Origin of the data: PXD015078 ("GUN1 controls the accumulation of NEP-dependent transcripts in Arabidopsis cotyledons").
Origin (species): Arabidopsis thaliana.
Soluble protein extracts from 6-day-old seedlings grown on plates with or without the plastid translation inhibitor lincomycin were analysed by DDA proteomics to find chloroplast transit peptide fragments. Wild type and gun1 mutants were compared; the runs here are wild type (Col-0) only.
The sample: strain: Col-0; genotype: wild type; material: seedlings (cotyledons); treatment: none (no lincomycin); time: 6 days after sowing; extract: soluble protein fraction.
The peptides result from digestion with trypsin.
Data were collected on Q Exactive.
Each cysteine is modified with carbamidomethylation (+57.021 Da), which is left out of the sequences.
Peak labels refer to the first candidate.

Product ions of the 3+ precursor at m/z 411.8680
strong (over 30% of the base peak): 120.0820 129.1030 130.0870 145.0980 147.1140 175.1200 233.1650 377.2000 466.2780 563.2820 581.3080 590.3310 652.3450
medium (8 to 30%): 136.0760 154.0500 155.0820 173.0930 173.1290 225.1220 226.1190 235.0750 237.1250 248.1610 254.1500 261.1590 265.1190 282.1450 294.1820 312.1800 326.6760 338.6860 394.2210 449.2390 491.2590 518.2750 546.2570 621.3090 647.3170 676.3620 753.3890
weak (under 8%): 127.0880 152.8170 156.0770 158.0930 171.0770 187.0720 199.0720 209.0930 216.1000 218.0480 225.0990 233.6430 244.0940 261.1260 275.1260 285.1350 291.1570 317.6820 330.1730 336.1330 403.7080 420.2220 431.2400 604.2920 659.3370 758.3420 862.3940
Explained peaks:
| m/z | ion |
|---|---|
| 120.08 | imm. F |
| 129.10 | y1-H2O |
| 130.09 | y1-NH3 |
| 147.11 | y1 |
| 226.12 | b2-NH3 |
| 285.14 | b5-H2O 2+ |
| 294.18 | y2 |
| 431.24 | y3 |
| 518.28 | y4 |
| 647.32 | y5 |
| 758.34 | y6-NH3 |
| 862.39 | y7 |
Candidate: KNESQESHFK
Confidence: 0.99
Modified residues: none; Elemental formula: C52H80N16O19; Error: +2.9 ppm; Cleavages seen: 6 of 9; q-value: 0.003; Observed mass: 1232.582 Da